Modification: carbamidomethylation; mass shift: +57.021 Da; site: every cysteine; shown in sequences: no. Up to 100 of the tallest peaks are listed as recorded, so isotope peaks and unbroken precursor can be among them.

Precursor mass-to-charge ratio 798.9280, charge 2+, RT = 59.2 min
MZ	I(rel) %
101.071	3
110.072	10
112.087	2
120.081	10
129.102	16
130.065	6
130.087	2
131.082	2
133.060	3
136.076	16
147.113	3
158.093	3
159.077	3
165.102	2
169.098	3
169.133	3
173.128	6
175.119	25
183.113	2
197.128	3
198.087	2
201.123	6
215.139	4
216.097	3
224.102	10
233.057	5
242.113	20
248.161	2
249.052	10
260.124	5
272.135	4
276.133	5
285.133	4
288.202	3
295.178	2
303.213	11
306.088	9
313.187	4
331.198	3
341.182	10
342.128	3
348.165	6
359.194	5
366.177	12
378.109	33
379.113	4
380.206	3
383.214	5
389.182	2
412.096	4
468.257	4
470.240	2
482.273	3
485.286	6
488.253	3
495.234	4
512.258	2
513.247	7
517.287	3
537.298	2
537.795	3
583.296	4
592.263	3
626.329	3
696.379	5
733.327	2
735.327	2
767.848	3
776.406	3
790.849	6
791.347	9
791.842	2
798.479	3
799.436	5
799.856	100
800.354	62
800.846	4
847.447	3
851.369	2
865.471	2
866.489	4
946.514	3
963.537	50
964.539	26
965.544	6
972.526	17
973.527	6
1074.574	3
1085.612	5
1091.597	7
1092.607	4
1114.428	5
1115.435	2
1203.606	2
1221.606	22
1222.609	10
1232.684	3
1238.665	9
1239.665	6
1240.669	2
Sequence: GTTVFQPGLLAEAHR - 99%
Modifications: none
Molecular formula: C71H113N21O21
Calculated mass: 1595.8420 Da
Share of listed intensity explained: 33%
Cleavages seen: 11 of 14
Peak annotations:
* 101.071 = Q immonium
* 110.072 = H immonium
* 112.087 = R-NH3 immonium
* 120.081 = F immonium
* 131.082 = a2
* 158.093 = y1-NH3
* 159.077 = b2
* 175.119 = y1
* 242.113 = b3-H2O
* 260.124 = b3
* 331.198 = a4
* 341.182 = b4-H2O
* 359.194 = b4
* 383.214 = y3
* 482.273 = y9^2
* 488.253 = b5-H2O
* 495.234 = y4-NH3
* 512.258 = y4
* 537.298 = y10-H2O^2
* 537.795 = y10-NH3^2
* 583.296 = y5
* 696.379 = y6
* 866.489 = y8
* 946.514 = y9-NH3
* 963.537 = y9
* 964.539 = y9 iso1
* 965.544 = y9 iso2
* 1074.574 = y10-NH3
* 1085.612 = b11
* 1091.597 = y10
* 1092.607 = y10 iso1
* 1238.665 = y11
* 1239.665 = y11 iso1
* 1240.669 = y11 iso2

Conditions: Taxon: Arabidopsis thaliana. Protein cleavage by trypsin. MS2 spectra: HCD, acquired on Q Exactive HF-X.